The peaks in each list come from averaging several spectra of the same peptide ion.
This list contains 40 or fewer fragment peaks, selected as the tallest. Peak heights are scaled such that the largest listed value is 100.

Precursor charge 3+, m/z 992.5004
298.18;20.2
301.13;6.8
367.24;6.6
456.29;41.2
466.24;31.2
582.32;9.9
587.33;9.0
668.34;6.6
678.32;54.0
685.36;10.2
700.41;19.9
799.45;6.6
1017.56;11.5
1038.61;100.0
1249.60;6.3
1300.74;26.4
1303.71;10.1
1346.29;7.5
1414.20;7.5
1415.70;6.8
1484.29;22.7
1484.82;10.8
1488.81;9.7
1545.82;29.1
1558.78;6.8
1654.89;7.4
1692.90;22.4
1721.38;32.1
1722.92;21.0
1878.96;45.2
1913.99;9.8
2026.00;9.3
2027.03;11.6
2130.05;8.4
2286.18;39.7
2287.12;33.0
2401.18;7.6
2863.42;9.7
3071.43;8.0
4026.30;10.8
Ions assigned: 456.29 = y4, 587.33 = y5, 700.41 = y6, 1038.61 = y9, 1300.74 = y11, 1488.81 = y13, 1545.82 = y14, 1692.90 = y15, 1878.96 = y17, 2026.00 = y18, 2286.18 = y20, 2027.03 = y18 iso1
What it could be:
  M(ox)TTLLNPYFGEFGGMYVPQILMPALR, 85%
  MTTLLNP(ox)YFGEFGGMYVPQILMPALR, 5%
Positional isomers that this scan does not fully resolve.
Elemental formula: C138H211N31O36S3; Monoisotopic mass: 2974.4795 Da; Bonds covered: 11 of 25; Source protein: Tryptophan synthase beta chain (trpB, P0A879); Organism: Escherichia coli; Residues whose order the peaks leave open: M1-N6, P7-Y8, G10-E11, G14-M15, Y16-V17, P18-I20, P23-R26

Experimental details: The sample material stems from Escherichia coli. The fragmentation method was HCD.